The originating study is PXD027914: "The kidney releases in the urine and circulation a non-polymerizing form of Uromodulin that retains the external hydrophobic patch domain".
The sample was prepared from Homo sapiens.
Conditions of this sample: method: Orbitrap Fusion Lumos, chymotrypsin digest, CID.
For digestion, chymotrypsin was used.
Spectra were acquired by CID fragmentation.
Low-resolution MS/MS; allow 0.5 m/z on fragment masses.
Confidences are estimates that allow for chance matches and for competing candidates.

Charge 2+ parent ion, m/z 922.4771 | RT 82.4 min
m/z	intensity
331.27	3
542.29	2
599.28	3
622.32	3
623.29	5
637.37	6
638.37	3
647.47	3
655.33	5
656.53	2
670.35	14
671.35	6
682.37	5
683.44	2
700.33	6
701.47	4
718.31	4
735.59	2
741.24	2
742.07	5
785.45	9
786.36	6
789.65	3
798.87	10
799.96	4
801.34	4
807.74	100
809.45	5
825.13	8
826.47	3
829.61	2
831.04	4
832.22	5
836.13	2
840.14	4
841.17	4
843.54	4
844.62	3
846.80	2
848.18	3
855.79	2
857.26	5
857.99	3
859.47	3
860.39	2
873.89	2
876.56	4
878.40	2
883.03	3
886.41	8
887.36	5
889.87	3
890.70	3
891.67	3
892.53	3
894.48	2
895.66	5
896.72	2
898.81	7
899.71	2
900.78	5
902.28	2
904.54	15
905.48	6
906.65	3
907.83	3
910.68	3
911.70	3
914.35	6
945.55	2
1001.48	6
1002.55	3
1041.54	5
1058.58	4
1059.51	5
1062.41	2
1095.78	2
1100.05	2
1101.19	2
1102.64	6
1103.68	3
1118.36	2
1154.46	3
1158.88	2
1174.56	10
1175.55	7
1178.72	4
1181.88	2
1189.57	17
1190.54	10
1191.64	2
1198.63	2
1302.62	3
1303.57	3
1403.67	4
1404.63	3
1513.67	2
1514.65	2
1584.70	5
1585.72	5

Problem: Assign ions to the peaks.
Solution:
y(3)	331.27
y(6)	670.35
y(7)	785.45
y(9)	1001.48
y(11)	1189.57
y(12)	1302.62
y(13)	1403.67
y(15)++	807.74
b(5)	542.29
b(6)	655.33
b(8)	843.54
b(10)	1059.51
b(11)	1174.56
b(14)	1513.67
b(15)	1584.70
b(6)-H2O	637.37
b(10)-H2O	1041.54
y(15)-H2O++ or y(15)-NH3++	798.87
y(6) M+1	671.35
y(9) M+1	1002.55
b(11) M+1	1175.55
y(11) M+1	1190.54
y(12) M+1	1303.57
y(13) M+1	1404.63
b(14) M+1	1514.65
b(15) M+1	1585.72

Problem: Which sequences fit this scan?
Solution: MVPITISTSEDPNQAKL (prob. 99%)

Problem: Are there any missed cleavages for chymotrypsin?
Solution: Missed cleavages: none.

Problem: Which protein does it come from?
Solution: Puromycin-sensitive aminopeptidase (NPEPPS, P55786), residues 541 to 557.

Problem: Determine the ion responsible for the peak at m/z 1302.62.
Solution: The ion y(12) accounts for m/z 1302.62: the last 12 residues (ISTSEDPNQAKL), charge 1+.

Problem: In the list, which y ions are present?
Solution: y3, y6, y7, y9, y11, y12, y13 and y15.